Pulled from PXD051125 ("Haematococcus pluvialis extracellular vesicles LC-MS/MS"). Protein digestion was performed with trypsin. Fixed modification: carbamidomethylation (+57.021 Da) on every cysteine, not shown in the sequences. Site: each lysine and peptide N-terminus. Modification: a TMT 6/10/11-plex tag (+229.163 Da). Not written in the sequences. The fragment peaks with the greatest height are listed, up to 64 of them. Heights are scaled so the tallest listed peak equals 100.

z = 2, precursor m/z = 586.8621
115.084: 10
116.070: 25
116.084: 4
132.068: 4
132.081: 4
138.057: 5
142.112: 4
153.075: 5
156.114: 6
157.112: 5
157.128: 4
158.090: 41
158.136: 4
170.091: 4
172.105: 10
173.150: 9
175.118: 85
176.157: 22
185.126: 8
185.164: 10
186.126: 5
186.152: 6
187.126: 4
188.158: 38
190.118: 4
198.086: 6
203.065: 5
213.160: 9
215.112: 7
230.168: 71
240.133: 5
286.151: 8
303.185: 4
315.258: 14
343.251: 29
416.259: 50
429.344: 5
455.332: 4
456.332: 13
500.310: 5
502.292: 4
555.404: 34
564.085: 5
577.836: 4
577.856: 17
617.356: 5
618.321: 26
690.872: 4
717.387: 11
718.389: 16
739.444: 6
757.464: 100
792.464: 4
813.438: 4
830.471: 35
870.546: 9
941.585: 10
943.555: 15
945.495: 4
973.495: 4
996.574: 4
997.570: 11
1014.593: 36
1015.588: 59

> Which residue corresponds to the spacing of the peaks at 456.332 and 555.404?
With a residue mass of 99.068, valine (V) matches the gap of 99.072.

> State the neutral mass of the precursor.
It comes to 1171.710 Da, via (m/z − 1.00728) × 2.

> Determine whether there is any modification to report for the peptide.
No modifications to list.

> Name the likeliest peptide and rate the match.
ILVSDIAGR (confidence 0.99)

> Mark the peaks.
y1-NH3 at 158.090, y1 at 175.118, int(LV-CO) at 185.164, int(SD) at 203.065, int(LV) at 213.160, y2-NH3 at 215.112, whole tag at 230.168, y3-NH3 at 286.151, a1 at 315.258, b1 at 343.251, y4 at 416.259, b2 at 456.332, b3 at 555.404, precursor-H2O++ at 577.856, y6 at 618.321, y7 at 717.387, b5-H2O at 739.444, b5 at 757.464, y8-NH3 at 813.438, y8 at 830.471, b6 at 870.546, b7 at 941.585

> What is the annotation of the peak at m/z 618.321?
The ion at m/z 618.321 is y6, corresponding to the last 6 residues (SDIAGR), charge 1+.